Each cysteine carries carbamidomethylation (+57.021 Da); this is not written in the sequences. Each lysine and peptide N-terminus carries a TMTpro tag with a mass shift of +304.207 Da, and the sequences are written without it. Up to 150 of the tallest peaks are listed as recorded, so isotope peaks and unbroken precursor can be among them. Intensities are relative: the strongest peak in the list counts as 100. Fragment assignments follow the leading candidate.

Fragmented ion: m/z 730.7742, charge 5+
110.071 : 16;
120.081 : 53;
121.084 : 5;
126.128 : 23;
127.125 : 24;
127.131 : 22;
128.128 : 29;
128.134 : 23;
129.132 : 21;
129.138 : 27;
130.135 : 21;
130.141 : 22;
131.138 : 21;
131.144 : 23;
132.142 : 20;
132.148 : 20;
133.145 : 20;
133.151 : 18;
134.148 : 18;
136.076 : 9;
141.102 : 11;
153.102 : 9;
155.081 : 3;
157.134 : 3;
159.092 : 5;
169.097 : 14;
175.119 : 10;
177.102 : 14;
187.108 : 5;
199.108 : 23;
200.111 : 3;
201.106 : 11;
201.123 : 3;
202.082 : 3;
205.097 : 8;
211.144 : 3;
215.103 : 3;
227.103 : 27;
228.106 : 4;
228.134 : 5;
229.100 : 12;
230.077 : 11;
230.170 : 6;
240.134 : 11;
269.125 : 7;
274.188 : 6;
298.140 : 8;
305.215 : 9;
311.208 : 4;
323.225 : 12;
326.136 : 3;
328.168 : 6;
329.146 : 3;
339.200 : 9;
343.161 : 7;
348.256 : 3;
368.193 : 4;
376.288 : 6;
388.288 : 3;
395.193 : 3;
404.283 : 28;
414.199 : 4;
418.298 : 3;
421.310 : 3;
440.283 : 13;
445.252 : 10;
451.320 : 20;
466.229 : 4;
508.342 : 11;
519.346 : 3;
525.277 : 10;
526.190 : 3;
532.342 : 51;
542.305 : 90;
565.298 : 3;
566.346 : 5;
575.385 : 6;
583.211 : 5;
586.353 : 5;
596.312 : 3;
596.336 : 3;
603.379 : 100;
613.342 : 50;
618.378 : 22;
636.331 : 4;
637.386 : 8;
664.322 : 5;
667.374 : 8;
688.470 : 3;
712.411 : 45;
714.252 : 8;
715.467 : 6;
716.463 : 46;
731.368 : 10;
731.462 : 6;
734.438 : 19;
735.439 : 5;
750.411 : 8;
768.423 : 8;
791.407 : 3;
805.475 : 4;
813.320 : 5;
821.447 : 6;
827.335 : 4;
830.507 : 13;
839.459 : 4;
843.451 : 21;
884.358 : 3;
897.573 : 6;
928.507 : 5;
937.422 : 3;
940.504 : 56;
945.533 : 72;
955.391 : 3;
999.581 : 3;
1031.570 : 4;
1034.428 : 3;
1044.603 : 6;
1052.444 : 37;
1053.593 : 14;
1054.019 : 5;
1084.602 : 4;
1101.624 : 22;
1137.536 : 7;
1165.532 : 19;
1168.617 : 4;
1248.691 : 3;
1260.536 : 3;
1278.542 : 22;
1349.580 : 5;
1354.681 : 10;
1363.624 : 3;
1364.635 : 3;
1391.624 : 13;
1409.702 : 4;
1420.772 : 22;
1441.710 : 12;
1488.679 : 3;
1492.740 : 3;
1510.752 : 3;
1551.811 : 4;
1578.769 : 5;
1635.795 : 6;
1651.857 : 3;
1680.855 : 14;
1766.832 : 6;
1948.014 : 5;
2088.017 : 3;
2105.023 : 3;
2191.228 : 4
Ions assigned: 175.12 [y1 +R], 274.19 [y2 +V], 445.25 [y4 +GN], 542.31 [y5 +P], 613.34 [y6 +A], 712.41 [y7 +V], 843.45 [y8 +M], 940.50 [y9 +P], 1053.59 [y10 +L], 1168.62 [y11 +D], 1354.68 [y13 +GE], 1441.71 [y14 +S], 1578.77 [y15 +H], 1635.80 [y16 +G], 1766.83 [y17 +M], 2105.02 [y21], 404.28 [b1 +V], 532.34 [b2 +Q], 603.38 [b3 +A], 716.46 [b4 +L], 830.51 [b5 +N], 945.53 [b6 +D], 1044.60 [b7 +V], 1101.62 [b8 +G], 1248.69 [b9 +F], 525.28 [y5-NH3], 596.31 [y6-NH3], 2088.02 [y21-NH3], 586.35 [b3-NH3], 928.51 [b6-NH3], 1084.60 [b8-NH3], 1510.75 [b27-NH3++], 376.29 [a1], 575.39 [a3], 688.47 [a4], 141.10 [int AP-CO], 155.08 [int PG], 169.10 [int AP], 177.10 [int GF-CO], 187.11 [int DV-CO], 199.11 [int PE-CO], 201.11 [int PM-CO], 202.08 [int ND-CO], 205.10 [int GF], 211.14 [int LP], 215.10 [int DV], 227.10 [int PE], 228.13 [int LN], 229.10 [int PM], 230.08 [int ND], 240.13 [int PAA], 269.13 [int PGN], 298.14 [int APE], 328.17 [int PMV], 329.15 [int NDV], 339.20 [int PAAV], 343.16 [int LND], 368.19 [int PGNV], 395.19 [int APEP], 414.20 [int ALND], 466.23 [int PEPAA], 565.30 [int PEPAAV], 110.07 [Imm-H], 120.08 [Imm-F], 305.22 [tag ion], 126.13 [reporter ion], 127.13 [reporter ion], 127.13 [reporter ion], 128.13 [reporter ion], 128.13 [reporter ion], 129.13 [reporter ion], 129.14 [reporter ion], 130.14 [reporter ion], 130.14 [reporter ion], 131.14 [reporter ion], 131.14 [reporter ion], 132.14 [reporter ion], 132.15 [reporter ion], 133.15 [reporter ion], 133.15 [reporter ion], 134.15 [reporter ion], 121.08 [Imm-F 13C], 200.11 [int PE-CO 13C], 228.11 [int PE 13C]
Matches: {"VQALNDVGFAPEPAAVMGHSGEDLPMVAPGNVR": "secure"}
PTMs: only the fixed ones
Monoisotopic mass: 3648.8353 Da
Precursor mass error: -0.2 ppm
Explained intensity: 75%
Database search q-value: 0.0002
Neutral mass: 3648.835 Da

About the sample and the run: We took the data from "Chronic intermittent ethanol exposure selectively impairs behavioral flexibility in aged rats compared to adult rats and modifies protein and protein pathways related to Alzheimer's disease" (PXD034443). Origin (species): Rattus norvegicus. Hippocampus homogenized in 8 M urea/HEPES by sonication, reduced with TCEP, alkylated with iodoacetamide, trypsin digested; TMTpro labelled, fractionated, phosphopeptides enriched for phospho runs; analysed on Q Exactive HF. Recorded for this sample: material: hippocampus; time: young adult (8 weeks old at start); tmt mix: ethanol gavage and water gavage rats; fraction: 22. Digest: trypsin. MS/MS acquired on Q Exactive HF.